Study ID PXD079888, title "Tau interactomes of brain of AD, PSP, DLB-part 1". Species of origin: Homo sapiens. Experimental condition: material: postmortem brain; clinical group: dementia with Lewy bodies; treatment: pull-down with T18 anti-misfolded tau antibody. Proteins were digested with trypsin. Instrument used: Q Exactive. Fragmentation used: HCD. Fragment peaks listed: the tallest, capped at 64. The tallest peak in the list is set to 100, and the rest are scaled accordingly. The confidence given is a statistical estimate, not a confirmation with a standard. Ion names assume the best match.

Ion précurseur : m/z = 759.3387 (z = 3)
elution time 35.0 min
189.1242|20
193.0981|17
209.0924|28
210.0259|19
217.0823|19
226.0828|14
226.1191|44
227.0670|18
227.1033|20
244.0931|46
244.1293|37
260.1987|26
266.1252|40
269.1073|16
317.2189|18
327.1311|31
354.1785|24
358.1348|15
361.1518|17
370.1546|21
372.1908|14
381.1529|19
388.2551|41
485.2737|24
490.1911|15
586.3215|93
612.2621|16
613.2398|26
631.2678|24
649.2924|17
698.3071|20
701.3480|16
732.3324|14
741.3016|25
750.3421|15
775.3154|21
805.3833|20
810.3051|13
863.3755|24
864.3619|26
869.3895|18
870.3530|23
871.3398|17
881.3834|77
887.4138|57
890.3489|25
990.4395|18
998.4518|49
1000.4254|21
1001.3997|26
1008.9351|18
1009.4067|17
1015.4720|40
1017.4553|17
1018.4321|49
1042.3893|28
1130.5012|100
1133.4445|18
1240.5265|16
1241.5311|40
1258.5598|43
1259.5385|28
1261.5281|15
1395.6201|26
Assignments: 217.0823 is internal DT, 226.0828 is internal D[Dehydrated]AG, 226.1191 is b2-H2O, 227.1033 is b2-NH3, 244.0931 is internal DQ, 244.1293 is b2, 260.1987 is y2, 266.1252 is internal HQ, 269.1073 is internal MH, 317.2189 is y3, 327.1311 is internal TD[Dehydrated]AG, 354.1785 is b3-H2O, 358.1348 is internal DQGG, 370.1546 is internal TMH, 372.1908 is b3, 381.1529 is internal HQD, 388.2551 is y4, 485.2737 is y5, 586.3215 is y6, 631.2678 is b11^2, 649.2924 is b6, 698.3071 is y13^2, 701.3480 is y7, 732.3324 is b7-H2O, 750.3421 is b7, 863.3755 is b8-H2O, 864.3619 is b8-NH3, 881.3834 is b8, 887.4138 is y9, 998.4518 is y10-NH3, 1000.4254 is b9-H2O, 1015.4720 is y10, 1018.4321 is b9, 1130.5012 is y11, 1241.5311 is y12-NH3, 1258.5598 is y12, 1261.5281 is b11, 1395.6201 is y13
ID: KDQGGYTMHQDQEGDTD[Dehydrated]AGLK
Assignment confidence: probable
Molecular formula: C93H142N28O37S
Precursor mass error: +5.8 ppm
Intensity explained: 70%
Protein's organism: Homo sapiens
Stretches of unproven order: K1-D2, G4-Y6, E13-G14, L20-K21